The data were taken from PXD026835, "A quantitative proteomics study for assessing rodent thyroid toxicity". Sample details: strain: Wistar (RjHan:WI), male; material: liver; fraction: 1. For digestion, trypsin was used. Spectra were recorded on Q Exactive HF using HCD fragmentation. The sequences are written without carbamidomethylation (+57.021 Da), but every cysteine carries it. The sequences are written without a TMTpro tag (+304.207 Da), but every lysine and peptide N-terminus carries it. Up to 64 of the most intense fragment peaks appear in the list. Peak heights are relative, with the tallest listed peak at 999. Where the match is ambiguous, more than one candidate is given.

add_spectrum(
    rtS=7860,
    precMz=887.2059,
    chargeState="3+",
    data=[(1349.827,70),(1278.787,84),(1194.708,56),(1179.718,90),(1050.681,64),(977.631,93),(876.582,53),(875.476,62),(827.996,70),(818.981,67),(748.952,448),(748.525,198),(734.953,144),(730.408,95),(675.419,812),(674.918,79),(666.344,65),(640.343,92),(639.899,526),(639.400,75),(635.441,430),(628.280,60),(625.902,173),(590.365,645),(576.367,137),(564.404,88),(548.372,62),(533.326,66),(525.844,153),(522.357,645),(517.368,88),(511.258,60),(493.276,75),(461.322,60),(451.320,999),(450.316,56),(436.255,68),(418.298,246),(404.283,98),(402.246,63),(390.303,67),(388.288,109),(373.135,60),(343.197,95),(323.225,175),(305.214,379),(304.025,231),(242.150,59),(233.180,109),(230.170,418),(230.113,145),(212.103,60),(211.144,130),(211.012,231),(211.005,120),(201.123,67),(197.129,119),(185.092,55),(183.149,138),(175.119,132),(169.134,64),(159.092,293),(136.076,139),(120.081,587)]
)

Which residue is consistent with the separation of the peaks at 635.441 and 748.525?
The distance between the peaks is 113.084, which fits the residue mass of leucine or isoleucine (L/I), 113.084.

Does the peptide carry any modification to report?
Modifications to report: none.

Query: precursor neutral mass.
The calculation (m/z − 1.00728) × 3 returns 2658.596 Da.

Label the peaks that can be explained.
y1	451.320
y2	522.357
y3	635.441
y4	748.525
y5	876.582
y6	977.631
b1	418.298
b3^2	461.322
b4	1050.681
b4^2	525.844
b5	1179.718
b5^2	590.365
b6	1278.787
b6^2	639.899
b7	1349.827
b7^2	675.419
b8^2	748.952
a1	390.303
internal-TQ-H2O	212.103
internal-TQ	230.113
internal-QL	242.150
internal-TQL	343.197
immonium F	120.081
immonium W	159.092
intact tag	305.214

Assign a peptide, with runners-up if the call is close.
LKAEEVAFWTQLLAK
Match probability: 99%

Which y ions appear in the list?
y1, y2, y3, y4, y5 and y6.

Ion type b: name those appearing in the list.
b1, b3, b4, b5, b6, b7 and b8.

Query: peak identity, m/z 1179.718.
The peak at m/z 1179.718 is assigned to b5, which represents the first 5 residues (LKAEE), charge 1+.

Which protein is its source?
Liver carboxylesterase B-1 (Q63010), residues 537 to 551; number of other genes with the same peptide: 4.